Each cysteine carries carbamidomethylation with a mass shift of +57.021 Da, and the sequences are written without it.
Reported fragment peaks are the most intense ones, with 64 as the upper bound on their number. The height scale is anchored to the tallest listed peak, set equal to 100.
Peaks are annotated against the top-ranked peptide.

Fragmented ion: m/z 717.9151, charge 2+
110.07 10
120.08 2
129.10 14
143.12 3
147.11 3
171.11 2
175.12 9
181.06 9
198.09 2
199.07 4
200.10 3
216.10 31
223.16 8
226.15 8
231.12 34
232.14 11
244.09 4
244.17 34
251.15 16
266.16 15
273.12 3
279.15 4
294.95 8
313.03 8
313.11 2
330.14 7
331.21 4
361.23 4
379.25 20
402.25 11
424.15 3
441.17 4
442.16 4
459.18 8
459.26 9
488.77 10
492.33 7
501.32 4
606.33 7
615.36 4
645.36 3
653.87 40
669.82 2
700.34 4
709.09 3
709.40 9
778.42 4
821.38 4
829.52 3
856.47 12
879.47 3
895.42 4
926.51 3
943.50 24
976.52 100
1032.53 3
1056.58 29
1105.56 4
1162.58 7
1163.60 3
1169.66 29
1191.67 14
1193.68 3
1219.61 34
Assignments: immonium H at 110.07; immonium F at 120.08; y_1-H2O at 129.10; y_1 at 147.11; y_2-H2O at 226.15; y_2 at 244.17; b_2 at 266.16; b_3-H2O at 361.23; b_3 at 379.25; y_4 at 459.26; b_4 at 492.33; y_5 at 606.33; y_11-NH3 2+ at 645.36; y_11 2+ at 653.87; precursor-NH3 2+ at 709.40; y_7 at 856.47; y_8 at 943.50; y_9 at 1056.58; y_10 at 1169.66; b_10 at 1191.67
Top candidate: KHIISHLFSQPK (confident, 99%)
Molecular formula: C67H107N19O16 | Precursor error: +0.9 ppm | Share of listed intensity explained: 42% | Bond coverage: 9 of 11 | Source protein: Nuclear pore complex protein Nup160 (NUP160, Q12769) | Protein positions: 833-844 | Measured neutral mass: 1433.816 Da

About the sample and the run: Taxon: Homo sapiens. Protease: trypsin. Frag. method: HCD.